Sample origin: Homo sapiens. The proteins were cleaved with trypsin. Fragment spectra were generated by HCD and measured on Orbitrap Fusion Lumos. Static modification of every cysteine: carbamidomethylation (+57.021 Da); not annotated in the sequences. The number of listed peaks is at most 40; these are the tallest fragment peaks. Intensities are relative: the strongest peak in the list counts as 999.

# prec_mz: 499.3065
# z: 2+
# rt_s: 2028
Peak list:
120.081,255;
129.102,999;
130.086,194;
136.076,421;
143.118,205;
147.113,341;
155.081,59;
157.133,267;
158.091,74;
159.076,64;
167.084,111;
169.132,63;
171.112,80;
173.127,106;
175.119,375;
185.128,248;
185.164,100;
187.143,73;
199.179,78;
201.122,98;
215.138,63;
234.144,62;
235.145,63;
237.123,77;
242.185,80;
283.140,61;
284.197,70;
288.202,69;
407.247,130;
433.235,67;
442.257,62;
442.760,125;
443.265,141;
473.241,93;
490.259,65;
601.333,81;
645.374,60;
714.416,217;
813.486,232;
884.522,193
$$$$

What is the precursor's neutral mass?
(m/z − 1.00728) × 2 = 996.598 Da.

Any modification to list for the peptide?
No, nothing to report.

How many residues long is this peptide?
It contains 8 residues.

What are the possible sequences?
1. LAVLKYYK 99%

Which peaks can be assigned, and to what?
129.102 y1-H2O; 130.086 y1-NH3; 136.076 imm. Y; 143.118 int(AV-CO); 147.113 y1; 157.133 a2; 171.112 int(AV); 185.128 b2; 242.185 int(LK); 284.197 b3; 407.247 y6++; 442.760 y7++; 443.265 y7++ 13C; 473.241 y3; 601.333 y4; 714.416 y5; 813.486 y6; 884.522 y7

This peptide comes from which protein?
Ubiquitin-ribosomal protein eS31 fusion protein (RPS27A, P62979), residues 100 to 107.